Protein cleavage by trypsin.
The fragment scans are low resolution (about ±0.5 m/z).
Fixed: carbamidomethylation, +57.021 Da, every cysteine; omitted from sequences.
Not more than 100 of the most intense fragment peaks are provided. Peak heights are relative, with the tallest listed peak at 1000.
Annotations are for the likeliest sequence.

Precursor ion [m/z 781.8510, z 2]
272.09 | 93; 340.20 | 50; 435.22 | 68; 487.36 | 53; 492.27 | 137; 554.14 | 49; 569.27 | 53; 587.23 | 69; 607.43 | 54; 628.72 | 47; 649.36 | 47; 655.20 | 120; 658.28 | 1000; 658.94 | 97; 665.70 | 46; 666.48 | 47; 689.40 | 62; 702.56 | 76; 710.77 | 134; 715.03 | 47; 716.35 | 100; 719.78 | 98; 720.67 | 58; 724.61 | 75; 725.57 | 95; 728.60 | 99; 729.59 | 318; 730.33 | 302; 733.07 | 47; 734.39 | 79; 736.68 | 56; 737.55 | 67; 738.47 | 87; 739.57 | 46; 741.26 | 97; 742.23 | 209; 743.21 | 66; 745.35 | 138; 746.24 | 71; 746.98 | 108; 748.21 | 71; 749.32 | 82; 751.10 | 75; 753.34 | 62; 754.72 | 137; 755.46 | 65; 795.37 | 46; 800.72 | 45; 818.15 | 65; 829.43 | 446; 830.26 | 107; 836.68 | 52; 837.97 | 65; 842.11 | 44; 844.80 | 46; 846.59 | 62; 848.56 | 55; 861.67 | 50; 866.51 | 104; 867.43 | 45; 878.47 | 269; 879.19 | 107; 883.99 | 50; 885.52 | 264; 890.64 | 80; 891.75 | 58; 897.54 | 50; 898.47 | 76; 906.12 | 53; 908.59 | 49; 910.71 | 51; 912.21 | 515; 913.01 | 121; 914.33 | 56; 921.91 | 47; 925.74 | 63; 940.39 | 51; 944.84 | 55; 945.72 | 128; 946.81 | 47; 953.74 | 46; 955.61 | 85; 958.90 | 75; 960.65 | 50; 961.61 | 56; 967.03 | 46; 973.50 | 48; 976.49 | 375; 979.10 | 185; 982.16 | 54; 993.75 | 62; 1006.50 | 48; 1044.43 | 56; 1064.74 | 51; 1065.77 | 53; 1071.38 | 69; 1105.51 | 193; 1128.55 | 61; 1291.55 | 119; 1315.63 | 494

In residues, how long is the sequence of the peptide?
Length: 13 residues.

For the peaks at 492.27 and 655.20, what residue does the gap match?
It works out to 162.93, which fits tyrosine (Y) (residue mass 163.06).

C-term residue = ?
It is arginine (R).

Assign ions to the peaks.
y2 +PR 272.09, y3 +Y 435.22, y4 +G 492.27, y5 +Y 655.20, y6 +S 742.23, y7 +S 829.43, y8 +F 976.49, y9 +E 1105.51, y11 +PL 1315.63, y11^2+ 658.28, y12^2+ +C 738.47, b5 587.23, b6 +F 734.39, b9 +SSY 1071.38, b10 +G 1128.55, b11 +Y 1291.55, y12-H2O^2+ 729.59, b5-H2O 569.27, b6-H2O 716.35, y6 13C 743.21, y7 13C 830.26

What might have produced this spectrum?
SCPLEFSSYGYPR
P(correct): 0.99